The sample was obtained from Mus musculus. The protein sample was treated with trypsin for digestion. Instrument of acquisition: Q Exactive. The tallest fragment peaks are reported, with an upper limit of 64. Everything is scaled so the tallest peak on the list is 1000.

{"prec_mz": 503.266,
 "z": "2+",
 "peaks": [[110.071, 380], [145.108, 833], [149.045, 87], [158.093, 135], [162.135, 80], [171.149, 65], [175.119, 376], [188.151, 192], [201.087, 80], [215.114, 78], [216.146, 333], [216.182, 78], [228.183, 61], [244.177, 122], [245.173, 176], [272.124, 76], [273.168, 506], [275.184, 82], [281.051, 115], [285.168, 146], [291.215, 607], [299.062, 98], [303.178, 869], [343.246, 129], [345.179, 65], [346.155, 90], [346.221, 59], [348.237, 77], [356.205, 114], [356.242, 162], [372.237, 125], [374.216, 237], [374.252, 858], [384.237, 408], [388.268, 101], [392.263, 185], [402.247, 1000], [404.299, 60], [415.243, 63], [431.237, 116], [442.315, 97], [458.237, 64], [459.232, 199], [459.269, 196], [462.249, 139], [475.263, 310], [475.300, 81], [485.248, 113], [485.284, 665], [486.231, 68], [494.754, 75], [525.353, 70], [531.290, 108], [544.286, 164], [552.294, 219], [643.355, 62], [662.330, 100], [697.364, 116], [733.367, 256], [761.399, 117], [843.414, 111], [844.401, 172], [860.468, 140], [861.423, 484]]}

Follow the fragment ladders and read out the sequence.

The precursor at m/z 503.266 with charge 2+ has a neutral mass of 1004.517 Da.

y fragments, read from the C-terminus, starting with one water and one proton (19.018):
y1 175.119: +156.101 = R
y(n) 462.249: +287.130 = a gap that may be M + R, or T + W (this step gives no order)
y(n) 662.330: +200.081 = a gap that may be A + E (this step gives no order)
y(n) 733.367: +71.037 = A
Step from the last y ion to MH+: 272.16 = Q with the terminal +144.10

Beginning at a proton (1.007), read the b ions from the N-terminus:
b1 273.168: +272.161 = Q with the terminal +144.10
b3 415.243: +142.075 = a gap consistent with A + A
b4 544.286: +129.043 = E
b5 643.355: +99.069 = V
From the end of the b ladder to the whole peptide (MH+, less water): 344.16 = unidentified residues

From b 415.243, y 662.330 and the neutral mass: 71.04 = A
From b 643.355, y 175.119 and the neutral mass: 188.06 = a gap that may be G + M (this step gives no order)

So far the sequence reads [+144.1021]-QAAEV[188.06]R, with masses in place of the unread parts.

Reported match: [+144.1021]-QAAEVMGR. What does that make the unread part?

Gap 188.06 -> MG (188.062)
Its calculated mass is 1004.519 Da, and the precursor gives 1004.517.

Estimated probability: 99%
Peak annotations:
y1 175.12
y4 462.25
y6 662.33
y7 733.37
b1 273.17
b3 415.24
b4 544.29
b5 643.36
y1-NH3 158.09
y2-NH3 215.11
y3-NH3 346.16
a1 245.17
precursor-NH3++ 494.75
tag ion 145.11